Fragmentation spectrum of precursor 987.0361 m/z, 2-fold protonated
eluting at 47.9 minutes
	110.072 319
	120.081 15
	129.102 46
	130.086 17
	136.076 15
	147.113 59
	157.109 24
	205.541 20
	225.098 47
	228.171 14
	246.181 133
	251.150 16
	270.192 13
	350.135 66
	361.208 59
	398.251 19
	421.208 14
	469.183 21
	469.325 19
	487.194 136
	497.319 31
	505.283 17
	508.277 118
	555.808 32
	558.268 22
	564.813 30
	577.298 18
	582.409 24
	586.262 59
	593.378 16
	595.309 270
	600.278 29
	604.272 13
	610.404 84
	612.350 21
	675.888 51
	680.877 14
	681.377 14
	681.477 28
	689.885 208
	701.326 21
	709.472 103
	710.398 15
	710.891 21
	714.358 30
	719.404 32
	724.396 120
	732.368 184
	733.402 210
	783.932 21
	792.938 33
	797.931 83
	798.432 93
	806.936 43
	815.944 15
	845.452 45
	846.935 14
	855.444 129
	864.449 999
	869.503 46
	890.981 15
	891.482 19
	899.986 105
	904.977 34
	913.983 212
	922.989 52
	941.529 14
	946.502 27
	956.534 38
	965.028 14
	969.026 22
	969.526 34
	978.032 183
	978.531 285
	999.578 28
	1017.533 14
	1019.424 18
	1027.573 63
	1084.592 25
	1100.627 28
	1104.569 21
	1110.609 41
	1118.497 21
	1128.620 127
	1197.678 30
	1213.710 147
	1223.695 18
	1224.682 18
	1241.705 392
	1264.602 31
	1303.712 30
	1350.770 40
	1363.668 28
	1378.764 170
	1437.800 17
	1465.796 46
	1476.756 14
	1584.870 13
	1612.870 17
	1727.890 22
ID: RLQVIVC[Carbamidomethyl]SATLHSFDVK [99%]
Elemental formula: C87H145N25O25S
Intensity explained: 89%
Bond coverage: 15 of 16
Protein match: ATP-dependent RNA helicase DDX1 (DDX1, Q92499)
Protein positions: 400-416
Taxon: Homo sapiens
Neutral mass: 1972.058 Da
Identified fragments: b15++ 864.449 | b11 1241.705 | imm. H 110.072 | parent-NH3++ 978.531 | y5 595.309 | b16++ 913.983 | b13++ 733.402 | b12++ 689.885 | y6 732.368 | parent-H2O++ 978.032 | b12 1378.764 | a11 1213.710 | internal-HSFD 487.194 | y2 246.181 | b15-H2O++ 855.444 | b10 1128.620 | b13-H2O++ 724.396 | y4 508.277 | y16-H2O++ 899.986 | b6 709.472 | b14-H2O++ M+1 798.432 | b5 610.404 | b14-H2O++ 797.931 | internal-SFD 350.135 | b9 1027.573 | y1 147.113 | y3 361.208 | internal-HS 225.098 | b13 1465.796 | y1-H2O 129.102 | b7 869.503 | y7 845.452 | b14++ 806.936 | b10-H2O 1110.609 | a12 1350.770 | b8 956.534 | b16-H2O++ 904.977 | b10-H2O++ 555.808 | b4 497.319 | y11 1264.602 | b10++ 564.813 | y6-H2O 714.358 | a6 681.477 | y12 1363.668 | a9 999.578 | a10 1100.627 | y8 946.502 | a5 582.409 | b15 1727.890 | b11-H2O++ 612.350 | y10 1104.569 | b3 398.251 | a4 469.325 | b11-NH3 1224.682 | y5-H2O 577.298 | b11-H2O 1223.695 | a13 1437.800 | y1-NH3 130.086 | b14 1612.870 | b9-H2O++ 505.283 | internal-LH 251.150 | b5-NH3 593.378 | imm. F 120.081 | y2-H2O 228.171 | b12-NH3++ 681.377 | y13 1476.756 | y9 1017.533 | b12-H2O++ 680.877 | a14 1584.870 | b2 270.192

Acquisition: The sample material stems from Homo sapiens. Sample details: strain: HEK293; material: cells; method: SILAC labelling; fraction: 14. Proteolysis was carried out with trypsin. The experiment used HCD for fragmentation.